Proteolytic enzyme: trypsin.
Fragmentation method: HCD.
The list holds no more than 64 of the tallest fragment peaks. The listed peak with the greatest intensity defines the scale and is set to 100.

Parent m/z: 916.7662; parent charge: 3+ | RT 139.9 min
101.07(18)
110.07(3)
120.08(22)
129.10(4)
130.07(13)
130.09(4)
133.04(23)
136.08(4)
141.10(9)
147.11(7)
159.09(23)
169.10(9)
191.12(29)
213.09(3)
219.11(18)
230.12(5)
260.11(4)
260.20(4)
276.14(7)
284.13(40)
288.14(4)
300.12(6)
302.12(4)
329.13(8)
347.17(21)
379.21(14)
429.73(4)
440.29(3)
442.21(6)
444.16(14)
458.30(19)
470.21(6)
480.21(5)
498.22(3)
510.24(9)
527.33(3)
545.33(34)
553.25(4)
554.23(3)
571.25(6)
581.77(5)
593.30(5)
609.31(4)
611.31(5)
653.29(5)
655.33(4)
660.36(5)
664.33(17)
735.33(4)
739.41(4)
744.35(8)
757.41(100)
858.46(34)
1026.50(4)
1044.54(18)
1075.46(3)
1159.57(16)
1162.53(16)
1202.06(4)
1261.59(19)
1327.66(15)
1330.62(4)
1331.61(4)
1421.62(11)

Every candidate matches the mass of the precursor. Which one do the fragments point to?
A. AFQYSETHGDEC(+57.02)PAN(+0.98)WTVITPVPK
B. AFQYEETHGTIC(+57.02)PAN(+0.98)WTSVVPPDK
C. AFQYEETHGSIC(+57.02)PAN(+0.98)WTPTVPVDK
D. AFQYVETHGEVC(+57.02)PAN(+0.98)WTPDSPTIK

Final answer: D, AFQYVETHGEVC(+57.02)PAN(+0.98)WTPDSPTIK. Matched fragment ions of the b and y series: 5 for A, 4 for B, 4 for C and 22 for D.

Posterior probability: 0.99
Matched peaks:
- y7, 757.41
- int(PAN(+0.98)), 284.13
- y5, 545.33
- y8, 858.46
- a2, 191.12
- immonium W, 159.09
- immonium C(cam), 133.04
- immonium F, 120.08
- b3, 347.17
- y4, 458.30
- b11, 1261.59
- y9, 1044.54
- immonium Q, 101.07
- b2, 219.11
- y12++, 664.33
- b10, 1162.53
- y10, 1159.57
- y12, 1327.66
- y7++, 379.21
- int(C(+57.02)PAN(+0.98)), 444.16
- b12, 1421.62
- int(PA), 169.10
- int(PA-CO), 141.10
- b4, 510.24
- int(C(+57.02)PA), 329.13
- y13++, 744.35
- y1, 147.11
- int(FQ), 276.14
- int(PAN(+0.98)WT), 571.25
- int(PAN(+0.98)W), 470.21
- int(PDS), 300.12
- y6, 660.36
- b10++, 581.77
- int(PDSPTI), 611.31
- y7-H2O, 739.41
- y2, 260.20
- y8++, 429.73
- y12-H2O++, 655.33
- y1-NH3, 130.09
- b5, 609.31
- int(N(+0.98)W), 302.12
- immonium Y, 136.08
- y1-H2O, 129.10
- int(VC(+57.02)), 260.11
- int(WT), 288.14
- int(PDSPT), 498.22
- y5-H2O, 527.33
- int(PD), 213.09
- immonium H, 110.07
- y4-H2O, 440.29